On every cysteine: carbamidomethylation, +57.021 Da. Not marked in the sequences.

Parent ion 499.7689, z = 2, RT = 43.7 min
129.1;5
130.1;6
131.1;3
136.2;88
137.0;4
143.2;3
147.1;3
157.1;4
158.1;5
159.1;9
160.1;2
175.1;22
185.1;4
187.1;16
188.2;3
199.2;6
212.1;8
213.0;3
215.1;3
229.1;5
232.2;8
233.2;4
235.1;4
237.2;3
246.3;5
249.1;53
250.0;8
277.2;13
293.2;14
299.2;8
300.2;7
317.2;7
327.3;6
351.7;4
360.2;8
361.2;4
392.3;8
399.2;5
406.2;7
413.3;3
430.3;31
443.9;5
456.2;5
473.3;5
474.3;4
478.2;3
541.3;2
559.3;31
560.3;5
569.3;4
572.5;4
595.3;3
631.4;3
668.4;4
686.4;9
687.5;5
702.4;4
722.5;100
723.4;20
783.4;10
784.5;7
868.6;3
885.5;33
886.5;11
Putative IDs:
* IYYELAAR 99%
Calculated mass: 997.5233 Da
Mass error: -0.0 ppm
Share of listed intensity explained: 65%
Bond coverage: 7 of 7
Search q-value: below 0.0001
From protein: Multifunctional 2-oxoglutarate metabolism enzyme (kgd, A0R2B1)
Protein positions: 1119-1126
Protein's organism: Mycolicibacterium smegmatis
Measured neutral mass: 997.523 Da
Stretches of unproven order: none
Fragment annotation:
| m/z | ion |
|---|---|
| 722.5 | y6 |
| 136.2 | imm Y |
| 249.1 | a2 |
| 885.5 | y7 |
| 559.3 | y5 |
| 430.3 | y4 |
| 175.1 | y1 |
| 723.4 | y6 M+1 |
| 277.2 | b2 |
| 886.5 | y7 M+1 |
| 299.2 | y3-H2O |
| 317.2 | y3 |
| 560.3 | y5 M+1 |
| 229.1 | y2-NH3 |
| 246.3 | y2 |
| 158.1 | y1-NH3 |
| 569.3 | b4 |
| 157.1 | y1-H2O |
| 413.3 | y4-NH3 |

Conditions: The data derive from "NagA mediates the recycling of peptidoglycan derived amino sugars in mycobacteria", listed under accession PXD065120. The sample was taken from Mycolicibacterium smegmatis. Cleaved with trypsin. The data come from Orbitrap Fusion. The fragment scans are low resolution (about ±0.5 m/z).